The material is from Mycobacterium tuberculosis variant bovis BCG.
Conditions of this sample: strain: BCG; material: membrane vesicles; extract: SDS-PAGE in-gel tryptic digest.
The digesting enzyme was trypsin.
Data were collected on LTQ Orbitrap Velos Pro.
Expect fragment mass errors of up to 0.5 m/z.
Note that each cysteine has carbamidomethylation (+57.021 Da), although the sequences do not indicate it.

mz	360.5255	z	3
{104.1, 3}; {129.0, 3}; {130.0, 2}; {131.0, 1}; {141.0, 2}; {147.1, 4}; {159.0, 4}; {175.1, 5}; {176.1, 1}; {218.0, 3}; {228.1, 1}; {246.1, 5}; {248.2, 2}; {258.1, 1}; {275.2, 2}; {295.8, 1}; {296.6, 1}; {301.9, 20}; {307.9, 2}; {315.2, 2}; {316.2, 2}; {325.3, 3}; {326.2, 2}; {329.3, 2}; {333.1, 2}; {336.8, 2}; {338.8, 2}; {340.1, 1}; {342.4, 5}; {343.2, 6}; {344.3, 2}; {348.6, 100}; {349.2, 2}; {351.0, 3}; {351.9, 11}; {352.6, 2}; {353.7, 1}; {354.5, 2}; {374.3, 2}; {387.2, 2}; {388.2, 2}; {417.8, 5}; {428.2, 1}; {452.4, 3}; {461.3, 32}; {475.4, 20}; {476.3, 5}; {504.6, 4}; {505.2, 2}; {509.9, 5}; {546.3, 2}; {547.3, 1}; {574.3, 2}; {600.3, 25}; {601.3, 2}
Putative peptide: ASSSAPVHPAR (0.99)
Modifications: none | Calculated monoisotopic mass: 1078.5520 Da | Error: +2.5 ppm | Explained intensity: 30% | Bonds covered: 5 of 10 | Organism: Mycobacterium tuberculosis | Order taken from the database: A1-S2, S3-A5, P6-V7, P9-A10
Interpreted peaks: b2 = 159.0, y1 = 175.1, a3 = 218.0, y9-H2O^3 = 301.9, y6^2 = 338.8, y3 = 343.2, y9^2 = 461.3, b7 = 600.3, b7 M+1 = 601.3